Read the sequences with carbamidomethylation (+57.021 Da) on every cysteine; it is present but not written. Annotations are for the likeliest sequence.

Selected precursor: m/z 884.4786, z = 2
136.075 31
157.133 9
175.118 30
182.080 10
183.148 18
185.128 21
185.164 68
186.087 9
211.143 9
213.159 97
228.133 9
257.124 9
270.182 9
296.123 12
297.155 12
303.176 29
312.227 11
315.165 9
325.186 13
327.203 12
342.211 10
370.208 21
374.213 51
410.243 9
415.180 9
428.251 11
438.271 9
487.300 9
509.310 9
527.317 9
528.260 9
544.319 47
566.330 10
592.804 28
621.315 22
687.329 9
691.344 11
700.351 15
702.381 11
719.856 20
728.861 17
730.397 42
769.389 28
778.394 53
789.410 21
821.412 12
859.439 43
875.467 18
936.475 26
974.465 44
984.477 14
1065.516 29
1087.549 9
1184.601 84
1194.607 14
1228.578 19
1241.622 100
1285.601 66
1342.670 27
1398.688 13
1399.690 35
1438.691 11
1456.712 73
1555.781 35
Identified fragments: int IA-CO = 157.133 | y1 = 175.118 | int PL-CO = 183.148 | int IA = 185.128 | a2 = 185.164 | int PL = 211.143 | b2 = 213.159 | y3 = 303.176 | b3 = 312.227 | int VGGT = 315.165 | y4 = 374.213 | y5 = 487.300 | b6-H2O = 509.310 | b6 = 527.317 | y6 = 544.319 | b7-H2O = 566.330 | y11(2+) = 592.804 | y12(2+) = 621.315 | y14-H2O(2+) = 691.344 | y14(2+) = 700.351 | y15-H2O(2+) = 719.856 | y15(2+) = 728.861 | y7 = 730.397 | y16-H2O(2+) = 769.389 | y16(2+) = 778.394 | y8 = 859.439 | p-H2O(2+) = 875.467 | y9 = 974.465 | y10 = 1087.549 | y11 = 1184.601 | y12 = 1241.622 | y13 = 1342.670 | y14 = 1399.690 | y15-H2O = 1438.691 | y15 = 1456.712 | y16 = 1555.781
Candidate: LVVGGTGPLDEWGIAGAR
Probability: 90%
PTMs: none | Calculated monoisotopic mass: 1766.9315 Da | Cleavages seen: 15 of 17 | Neutral mass: 1766.943 Da | Peptide ends: one end was not made by the enzyme

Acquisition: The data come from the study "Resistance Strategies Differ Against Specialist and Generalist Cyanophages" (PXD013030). Digestion was done with trypsin. Instrument and fragmentation method: Q Exactive, HCD.